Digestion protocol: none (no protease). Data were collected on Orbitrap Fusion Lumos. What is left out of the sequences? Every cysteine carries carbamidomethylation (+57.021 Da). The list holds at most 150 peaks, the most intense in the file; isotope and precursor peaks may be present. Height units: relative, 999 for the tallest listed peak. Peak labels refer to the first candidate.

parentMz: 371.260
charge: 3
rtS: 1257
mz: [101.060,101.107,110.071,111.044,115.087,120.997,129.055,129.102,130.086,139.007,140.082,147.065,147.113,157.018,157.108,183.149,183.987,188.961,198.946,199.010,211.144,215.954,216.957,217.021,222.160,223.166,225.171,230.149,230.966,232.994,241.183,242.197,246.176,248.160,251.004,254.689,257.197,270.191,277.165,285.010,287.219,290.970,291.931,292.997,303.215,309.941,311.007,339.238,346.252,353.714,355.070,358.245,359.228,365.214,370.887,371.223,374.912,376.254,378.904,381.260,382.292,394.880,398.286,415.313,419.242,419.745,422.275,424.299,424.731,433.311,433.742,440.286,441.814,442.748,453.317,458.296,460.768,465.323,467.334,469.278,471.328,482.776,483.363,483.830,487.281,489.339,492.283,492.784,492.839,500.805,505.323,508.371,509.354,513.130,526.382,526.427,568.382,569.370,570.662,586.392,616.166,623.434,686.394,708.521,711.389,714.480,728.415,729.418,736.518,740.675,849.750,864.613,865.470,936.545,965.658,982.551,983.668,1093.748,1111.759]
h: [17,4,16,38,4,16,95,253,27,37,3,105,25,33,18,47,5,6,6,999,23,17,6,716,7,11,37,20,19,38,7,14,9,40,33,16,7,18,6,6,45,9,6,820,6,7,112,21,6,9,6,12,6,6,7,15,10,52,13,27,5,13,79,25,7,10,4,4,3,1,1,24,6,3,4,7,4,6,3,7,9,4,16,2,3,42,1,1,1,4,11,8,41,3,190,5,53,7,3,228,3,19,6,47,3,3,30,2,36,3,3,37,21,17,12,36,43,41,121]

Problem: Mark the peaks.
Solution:
- immonium K, 101.11
- y1-H2O, 129.10
- y1-NH3, 130.09
- y1, 147.11
- y2-H2O, 230.15
- a2, 242.20
- y2, 248.16
- b4-H2O++, 254.69
- b2, 270.19
- b5-H2O++, 303.22
- y3-H2O, 358.25
- y3-NH3, 359.23
- y3, 376.25
- b3-NH3, 381.26
- b3, 398.29
- b7-NH3++, 424.30
- y4-H2O, 471.33
- y4, 489.34
- b4-H2O, 508.37
- b4-NH3, 509.35
- b4, 526.38
- y5-H2O, 568.38
- y5-NH3, 569.37
- y5, 586.39
- b5, 623.43
- a6, 708.52
- y6, 714.48
- b6, 736.52
- b7, 864.61
- b8, 965.66
- precursor, 1111.76

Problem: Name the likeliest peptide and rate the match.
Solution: {"RIKKPIKTK": "very strong"}